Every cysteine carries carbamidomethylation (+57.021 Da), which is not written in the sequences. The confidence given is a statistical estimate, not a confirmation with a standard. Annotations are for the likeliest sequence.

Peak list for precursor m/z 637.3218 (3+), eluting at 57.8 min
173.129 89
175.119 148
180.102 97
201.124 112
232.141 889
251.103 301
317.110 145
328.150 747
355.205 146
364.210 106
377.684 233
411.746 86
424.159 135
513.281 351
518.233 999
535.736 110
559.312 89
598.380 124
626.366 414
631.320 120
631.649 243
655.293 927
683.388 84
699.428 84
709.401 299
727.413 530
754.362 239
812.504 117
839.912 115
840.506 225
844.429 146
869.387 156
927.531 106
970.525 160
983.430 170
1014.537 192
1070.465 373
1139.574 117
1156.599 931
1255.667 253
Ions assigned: {"175.12": "y1 +R", "232.14": "y2 +G", "518.23": "y5 +GND", "655.29": "y6 +H", "328.15": "y6(2+)", "754.36": "y7 +V", "377.68": "y7(2+)", "869.39": "y8 +D", "983.43": "y9 +N", "1070.47": "y10 +S", "535.74": "y10(2+)", "513.28": "b5", "626.37": "b6 +L", "727.41": "b7 +T", "364.21": "b7(2+)", "927.53": "b9 +LS", "1156.60": "b11 +ND", "1255.67": "b12 +V", "839.91": "b16(2+)", "709.40": "b7-H2O", "355.21": "b7-H2O(2+)", "411.75": "b8-H2O(2+)", "1139.57": "b11-NH3", "631.32": "parent-H2O(3+)", "631.65": "parent-NH3(3+)", "173.13": "LS-CO internal", "201.12": "LS internal", "317.11": "SND internal", "424.16": "HGND internal"}
Assignment: RDGLALTLSNDVHGNDGR (99%)
Modifications: none
Monoisotopic mass: 1908.9402 Da
Precursor error: +1.8 ppm
Share of listed intensity explained: 85%
Bond coverage: 11 of 17
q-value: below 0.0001
Stretches of unproven order: R1-A5, G14-D16

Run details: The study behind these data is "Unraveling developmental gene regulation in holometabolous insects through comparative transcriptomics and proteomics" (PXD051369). The sample was prepared from Bombyx mori. Proteolysis: trypsin. Precursors were fragmented using HCD; instrument: Orbitrap Exploris 480.